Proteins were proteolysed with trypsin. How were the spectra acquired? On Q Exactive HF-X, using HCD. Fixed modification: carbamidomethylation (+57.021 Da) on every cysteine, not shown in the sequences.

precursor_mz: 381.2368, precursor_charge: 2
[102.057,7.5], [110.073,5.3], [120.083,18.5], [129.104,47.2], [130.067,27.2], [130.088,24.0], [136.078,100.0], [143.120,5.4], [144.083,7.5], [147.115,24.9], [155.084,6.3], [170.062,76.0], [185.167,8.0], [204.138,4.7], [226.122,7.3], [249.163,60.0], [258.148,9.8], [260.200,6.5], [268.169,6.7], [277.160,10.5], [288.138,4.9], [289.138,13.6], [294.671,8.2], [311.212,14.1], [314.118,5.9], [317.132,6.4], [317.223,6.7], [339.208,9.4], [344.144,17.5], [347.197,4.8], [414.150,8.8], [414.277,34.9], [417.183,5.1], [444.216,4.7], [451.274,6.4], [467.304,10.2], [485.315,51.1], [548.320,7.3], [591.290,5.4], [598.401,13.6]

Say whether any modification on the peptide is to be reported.
No, none to report.

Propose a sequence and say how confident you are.
1) YIAPGIK - 0.99

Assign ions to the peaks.
147.115	y1+ +K
260.200	y2+ +I
317.223	y3+ +G
414.277	y4+ +P
485.315	y5+ +A
598.401	y6+ +I
277.160	b2+ +YI
129.104	y1-H2O+
130.088	y1-NH3+
249.163	a2+
155.084	int(PG)
226.122	int(APG)
268.169	int(PGI)
339.208	int(IAPG)
136.078	Y immonium

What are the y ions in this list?
y1, y2, y3, y4, y5 and y6.

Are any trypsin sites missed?
No.

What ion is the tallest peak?
The peak at m/z 136.078 belongs to Y immonium, i.e. the immonium ion of tyrosine.

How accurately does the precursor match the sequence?
Using the theoretical m/z of 381.2314, one obtains an error of +14.1 ppm.